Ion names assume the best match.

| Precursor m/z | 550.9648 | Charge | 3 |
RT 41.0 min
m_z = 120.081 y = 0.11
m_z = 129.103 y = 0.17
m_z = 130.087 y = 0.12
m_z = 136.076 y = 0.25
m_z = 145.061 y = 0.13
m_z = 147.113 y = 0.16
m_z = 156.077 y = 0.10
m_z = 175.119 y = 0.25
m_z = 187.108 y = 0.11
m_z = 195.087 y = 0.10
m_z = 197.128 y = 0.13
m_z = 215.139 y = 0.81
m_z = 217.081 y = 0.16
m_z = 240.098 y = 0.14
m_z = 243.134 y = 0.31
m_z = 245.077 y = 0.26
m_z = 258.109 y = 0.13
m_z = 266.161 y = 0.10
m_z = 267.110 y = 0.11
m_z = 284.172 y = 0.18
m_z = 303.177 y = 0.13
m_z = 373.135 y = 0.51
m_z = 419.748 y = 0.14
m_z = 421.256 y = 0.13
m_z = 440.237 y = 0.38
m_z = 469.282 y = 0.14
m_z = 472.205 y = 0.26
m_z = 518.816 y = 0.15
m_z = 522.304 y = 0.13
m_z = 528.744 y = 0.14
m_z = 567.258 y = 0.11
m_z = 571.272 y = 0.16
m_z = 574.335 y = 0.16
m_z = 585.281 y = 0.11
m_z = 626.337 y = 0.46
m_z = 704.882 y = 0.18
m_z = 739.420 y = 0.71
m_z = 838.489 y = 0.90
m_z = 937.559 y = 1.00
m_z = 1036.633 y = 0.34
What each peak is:
175.12	y_1
215.14	a_2
217.08	ED-CO internal
240.10	EQ-H2O internal
243.13	b_2
245.08	ED internal
258.11	EQ internal
303.18	y_2
373.14	DEQ internal
419.75	y_6++
440.24	y_3
469.28	y_7++
472.21	DEQV internal
518.82	y_8++
574.34	y_9-NH3++
626.34	y_4
704.88	y_11++
739.42	y_5
838.49	y_6
937.56	y_7
1036.63	y_8
Leading candidate: LEDEQVVVLK[+58.0055]HQR
Confidence: 0.75
Precursor neutral mass: 1649.873 Da

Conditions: The biological material was derived from Drosophila melanogaster. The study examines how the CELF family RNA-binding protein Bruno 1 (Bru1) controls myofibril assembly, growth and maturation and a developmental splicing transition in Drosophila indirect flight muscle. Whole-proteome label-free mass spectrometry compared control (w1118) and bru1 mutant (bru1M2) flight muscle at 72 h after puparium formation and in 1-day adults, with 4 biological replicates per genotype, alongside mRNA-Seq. The sample: material: flight muscle. Proteins were proteolysed with trypsin. Run on Q Exactive HF, fragmented with HCD.